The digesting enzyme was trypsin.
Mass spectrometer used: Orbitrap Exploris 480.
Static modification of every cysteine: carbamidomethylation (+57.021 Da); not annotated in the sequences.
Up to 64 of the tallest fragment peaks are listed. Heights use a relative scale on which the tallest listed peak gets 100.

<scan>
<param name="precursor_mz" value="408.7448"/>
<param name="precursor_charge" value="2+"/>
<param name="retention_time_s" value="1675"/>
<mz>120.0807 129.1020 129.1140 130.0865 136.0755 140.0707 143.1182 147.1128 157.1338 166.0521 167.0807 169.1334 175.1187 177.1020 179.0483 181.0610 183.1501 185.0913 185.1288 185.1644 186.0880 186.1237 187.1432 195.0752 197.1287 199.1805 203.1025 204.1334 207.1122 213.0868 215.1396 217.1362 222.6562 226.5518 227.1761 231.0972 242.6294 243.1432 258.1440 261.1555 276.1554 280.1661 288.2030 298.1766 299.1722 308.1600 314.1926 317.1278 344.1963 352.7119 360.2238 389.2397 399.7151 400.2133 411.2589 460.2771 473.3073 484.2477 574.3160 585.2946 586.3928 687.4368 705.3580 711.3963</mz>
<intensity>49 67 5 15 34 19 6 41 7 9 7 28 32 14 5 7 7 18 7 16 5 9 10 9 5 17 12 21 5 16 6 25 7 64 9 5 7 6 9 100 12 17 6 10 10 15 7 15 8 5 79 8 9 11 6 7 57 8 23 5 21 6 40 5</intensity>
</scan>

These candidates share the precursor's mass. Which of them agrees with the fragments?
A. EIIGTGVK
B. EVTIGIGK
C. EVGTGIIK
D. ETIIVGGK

Option: D; peptide: ETIIVGGK.

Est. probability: 0.99
Peak annotations:
| m/z | ion |
|---|---|
| 129.1020 | y1-H2O |
| 130.0865 | y1-NH3 |
| 147.1128 | y1 |
| 186.1237 | y2-H2O |
| 203.1025 | a2 |
| 204.1334 | y2 |
| 213.0868 | b2-H2O |
| 231.0972 | b2 |
| 243.1432 | y3-H2O |
| 261.1555 | y3 |
| 360.2238 | y4 |
| 473.3073 | y5 |
| 586.3928 | y6 |
| 687.4368 | y7 |